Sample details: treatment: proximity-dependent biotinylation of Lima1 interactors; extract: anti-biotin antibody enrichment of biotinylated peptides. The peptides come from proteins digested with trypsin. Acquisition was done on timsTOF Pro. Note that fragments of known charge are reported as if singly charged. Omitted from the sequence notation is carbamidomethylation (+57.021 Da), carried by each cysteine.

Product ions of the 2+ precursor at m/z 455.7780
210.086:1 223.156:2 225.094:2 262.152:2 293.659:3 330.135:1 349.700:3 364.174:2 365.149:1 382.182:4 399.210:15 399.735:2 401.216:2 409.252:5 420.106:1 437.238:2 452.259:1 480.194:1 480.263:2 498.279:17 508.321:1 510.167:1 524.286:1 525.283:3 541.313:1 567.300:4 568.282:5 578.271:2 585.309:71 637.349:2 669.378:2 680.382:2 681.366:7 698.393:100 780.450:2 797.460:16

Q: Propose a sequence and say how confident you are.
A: LVLSVHSR, almost certain, 99%

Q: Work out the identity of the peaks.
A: 262.152 y2+; 349.700 y6++; 382.182 y3-NH3+; 399.210 y3+; 480.263 y4-H2O+; 498.279 y4+; 567.300 y5-H2O+; 568.282 y5-NH3+; 585.309 y5+; 680.382 y6-H2O+; 681.366 y6-NH3+; 698.393 y6+; 797.460 y7+

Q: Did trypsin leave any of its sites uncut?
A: None.

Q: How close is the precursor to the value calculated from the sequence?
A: m/z calculated: 455.7771. Resulting error: +2.0 ppm.